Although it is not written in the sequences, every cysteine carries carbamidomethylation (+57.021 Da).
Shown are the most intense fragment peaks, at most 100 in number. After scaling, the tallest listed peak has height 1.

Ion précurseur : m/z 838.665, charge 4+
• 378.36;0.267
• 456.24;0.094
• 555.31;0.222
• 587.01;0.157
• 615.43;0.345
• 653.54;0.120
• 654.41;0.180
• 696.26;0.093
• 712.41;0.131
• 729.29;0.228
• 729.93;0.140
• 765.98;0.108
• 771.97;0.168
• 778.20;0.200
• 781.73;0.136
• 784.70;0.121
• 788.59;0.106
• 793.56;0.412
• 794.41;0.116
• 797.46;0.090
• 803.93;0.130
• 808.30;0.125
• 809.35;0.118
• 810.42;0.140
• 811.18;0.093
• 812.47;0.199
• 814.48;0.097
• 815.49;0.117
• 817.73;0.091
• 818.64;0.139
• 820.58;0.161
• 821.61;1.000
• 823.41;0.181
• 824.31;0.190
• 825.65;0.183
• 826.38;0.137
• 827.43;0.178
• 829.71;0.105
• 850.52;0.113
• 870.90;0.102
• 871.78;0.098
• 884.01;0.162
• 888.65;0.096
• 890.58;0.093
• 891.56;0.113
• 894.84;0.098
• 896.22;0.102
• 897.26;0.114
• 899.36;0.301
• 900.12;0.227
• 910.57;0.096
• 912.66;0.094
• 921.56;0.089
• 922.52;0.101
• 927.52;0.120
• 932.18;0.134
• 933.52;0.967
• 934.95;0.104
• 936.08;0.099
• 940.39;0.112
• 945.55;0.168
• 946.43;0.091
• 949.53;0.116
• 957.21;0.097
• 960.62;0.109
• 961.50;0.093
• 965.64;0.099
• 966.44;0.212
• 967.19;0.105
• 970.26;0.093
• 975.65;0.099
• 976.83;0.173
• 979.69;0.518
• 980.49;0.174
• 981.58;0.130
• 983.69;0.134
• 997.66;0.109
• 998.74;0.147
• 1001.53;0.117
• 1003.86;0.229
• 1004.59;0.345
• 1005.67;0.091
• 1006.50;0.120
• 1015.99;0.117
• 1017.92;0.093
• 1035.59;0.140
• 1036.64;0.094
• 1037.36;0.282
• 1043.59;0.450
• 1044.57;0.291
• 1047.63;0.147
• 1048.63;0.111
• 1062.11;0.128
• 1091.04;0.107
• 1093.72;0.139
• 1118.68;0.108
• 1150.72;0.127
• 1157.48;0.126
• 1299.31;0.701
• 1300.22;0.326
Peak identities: y6 = 654.41; y8 +AT = 826.38; y12++ = 615.43; y15++ +QDI = 793.56; y17++ +VL = 899.36; y18++ +C = 979.69; y19++ +Q = 1043.59; y25+++ = 933.52; b4 = 456.24; b5 +V = 555.31; b7 +NQ = 797.46; b8 +L = 910.57; b15++ = 884.01; b18++ +QDI = 1062.11; b23++ = 1299.31
Sequences that fit:
1. DQVLVNQLEQVQCVLQDIGSCVATPHSSAR, firm, 99%
Mods: only the fixed ones; Formula: C139H231N43O49S2; Monoisotopic mass: 3350.6347 Da; Share of listed intensity explained: 28%; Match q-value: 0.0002; Source protein: Corrinoid adenosyltransferase MMAB (A0A8W8K0X1); Species: Magallana gigas; Precursor neutral mass: 3350.631 Da; Residues whose order the peaks leave open: D1-L4, N6-Q7, E9-V11, V14-L15, Q16-I18, G19-V22, P25-R30

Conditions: Sample from Magallana gigas. The sample: material: gill mitochondria; extract: phosphoprotein-enriched mitochondrial proteins. The digesting enzyme was trypsin. Fragment masses are of low resolution, good to about 0.5 m/z.